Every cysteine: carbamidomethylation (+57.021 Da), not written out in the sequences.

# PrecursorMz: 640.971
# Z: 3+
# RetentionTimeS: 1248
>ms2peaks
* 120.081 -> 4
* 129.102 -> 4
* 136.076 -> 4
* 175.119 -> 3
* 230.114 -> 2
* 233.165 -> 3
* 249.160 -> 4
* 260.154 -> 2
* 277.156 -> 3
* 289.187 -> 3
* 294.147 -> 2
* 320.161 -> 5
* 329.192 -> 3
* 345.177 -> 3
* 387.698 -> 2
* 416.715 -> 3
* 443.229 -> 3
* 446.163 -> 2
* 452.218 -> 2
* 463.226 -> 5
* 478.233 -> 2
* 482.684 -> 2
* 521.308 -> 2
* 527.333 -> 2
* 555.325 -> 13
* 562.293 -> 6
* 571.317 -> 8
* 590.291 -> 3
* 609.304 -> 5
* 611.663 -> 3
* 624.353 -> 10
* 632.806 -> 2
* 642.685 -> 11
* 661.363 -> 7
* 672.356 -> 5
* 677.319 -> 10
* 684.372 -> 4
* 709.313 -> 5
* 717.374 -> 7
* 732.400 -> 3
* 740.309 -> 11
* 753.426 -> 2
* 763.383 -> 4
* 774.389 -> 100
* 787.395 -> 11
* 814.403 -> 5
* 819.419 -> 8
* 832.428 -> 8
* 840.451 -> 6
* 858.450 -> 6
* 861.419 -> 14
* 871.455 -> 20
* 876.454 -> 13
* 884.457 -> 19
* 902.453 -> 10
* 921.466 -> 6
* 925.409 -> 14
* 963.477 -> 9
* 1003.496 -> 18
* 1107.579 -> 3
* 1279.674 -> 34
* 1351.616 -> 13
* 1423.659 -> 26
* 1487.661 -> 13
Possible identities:
- TAFIAGYGDVGKGCASAM(ox)K via the M+1 peak	75%
Peak annotations: 1423.66 [y15-CH4SO], 1487.66 [y15], 740.31 [y7], 320.16 [b3], 120.08 [immonium F], 763.38 [b8-H2O], 129.10 [y1-H2O], 136.08 [immonium Y], 452.22 [y4], 294.15 [y2]

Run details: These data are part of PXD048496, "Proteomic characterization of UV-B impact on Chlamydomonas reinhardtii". The sample comes from Chlamydomonas reinhardtii. Sample details: material: cells, membrane-enriched pellet; treatment: UV-B; time: 16 h; medium: High Salt Medium. Protein cleavage by trypsin. Analysis was carried out on Q Exactive HF.